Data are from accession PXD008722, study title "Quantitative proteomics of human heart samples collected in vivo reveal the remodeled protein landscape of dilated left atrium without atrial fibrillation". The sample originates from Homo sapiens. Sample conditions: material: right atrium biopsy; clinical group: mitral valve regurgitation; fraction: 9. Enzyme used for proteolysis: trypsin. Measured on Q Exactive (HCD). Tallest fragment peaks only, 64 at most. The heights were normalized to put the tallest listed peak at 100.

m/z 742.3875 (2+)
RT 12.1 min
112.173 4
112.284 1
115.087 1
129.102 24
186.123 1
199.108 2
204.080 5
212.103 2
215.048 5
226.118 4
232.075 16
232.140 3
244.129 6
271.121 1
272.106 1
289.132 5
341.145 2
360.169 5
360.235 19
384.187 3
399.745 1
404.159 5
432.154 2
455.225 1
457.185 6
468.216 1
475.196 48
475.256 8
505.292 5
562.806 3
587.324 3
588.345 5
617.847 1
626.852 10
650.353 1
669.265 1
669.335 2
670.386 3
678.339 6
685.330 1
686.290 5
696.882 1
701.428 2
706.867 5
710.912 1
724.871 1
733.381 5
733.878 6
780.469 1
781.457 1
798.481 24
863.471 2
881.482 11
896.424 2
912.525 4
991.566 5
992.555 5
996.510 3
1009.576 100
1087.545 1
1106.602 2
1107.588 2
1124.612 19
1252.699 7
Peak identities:
- y3, 360.235
- y4, 475.256
- y5, 588.345
- y6, 701.428
- y7, 798.481
- y7^2, 399.745
- y8, 912.525
- y9, 1009.576
- y9^2, 505.292
- y10, 1124.612
- y10^2, 562.806
- y11, 1252.699
- y11^2, 626.852
- y12^2, 706.867
- b2, 232.075
- b3, 360.169
- b4, 475.196
- b6, 686.290
- b8, 896.424
- b12^2, 669.335
- y1-H2O, 129.102
- y7-H2O, 780.469
- y7-NH3, 781.457
- y9-H2O, 991.566
- y9-NH3, 992.555
- y10-H2O, 1106.602
- y11-H2O^2, 617.847
- b4-H2O, 457.185
- b6-NH3, 669.265
- a2, 204.080
- parent-H2O^2, 733.381
- parent-NH3^2, 733.878
- int PN, 212.103
- int KD, 244.129
- int C(+57.02)K, 289.132
- int C(+57.02)KD, 404.159
- int KDPN, 455.225
- int PNPIID, 650.353
Leading candidate: AC(+57.02)KDPNPIIDGRK [high, 99%]
Mods: carbamidomethylation on C2; Molecular formula: C62H106N20O20S; Theoretical neutral mass: 1482.7613 Da; Explained intensity: 85%; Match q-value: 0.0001; Precursor neutral mass: 1482.760 Da; Stretches of unproven order: G11-R12